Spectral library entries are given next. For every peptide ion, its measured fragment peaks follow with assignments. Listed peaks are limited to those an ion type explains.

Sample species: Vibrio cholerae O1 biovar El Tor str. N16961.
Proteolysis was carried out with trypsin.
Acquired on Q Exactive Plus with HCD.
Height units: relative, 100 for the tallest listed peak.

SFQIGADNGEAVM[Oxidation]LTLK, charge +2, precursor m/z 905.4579
<pre>
101.071: 100.0 Imm-Q
120.080: 30.2 Imm-F
129.066: 8.7 internal-GA
129.102: 36.3 y1-H2O+
130.086: 5.8 y1-NH3+
147.113: 15.6 y1+
207.112: 46.5 a2+
214.154: 18.8 internal-QI-CO
235.107: 40.9 b2+
242.149: 6.5 internal-QI
361.243: 18.9 y3+
363.164: 81.8 b3+
431.226: 6.6 internal-AVM[Oxidation]L
474.327: 15.3 y4+
557.364: 16.9 y5-CH4SO+
621.360: 17.2 y5+
720.424: 10.5 y6+
779.393: 8.4 y15-H2O++
791.460: 17.0 y7+
977.524: 9.8 y9+
1091.573: 19.0 y10+
1206.584: 24.3 y11+
1270.651: 46.5 y13-CH4SO+
1277.627: 17.5 y12+
1334.665: 74.0 y13+
1383.738: 7.9 y14-CH4SO+
1447.722: 28.0 y14+
</pre>
Estimated confidence: very high, 99%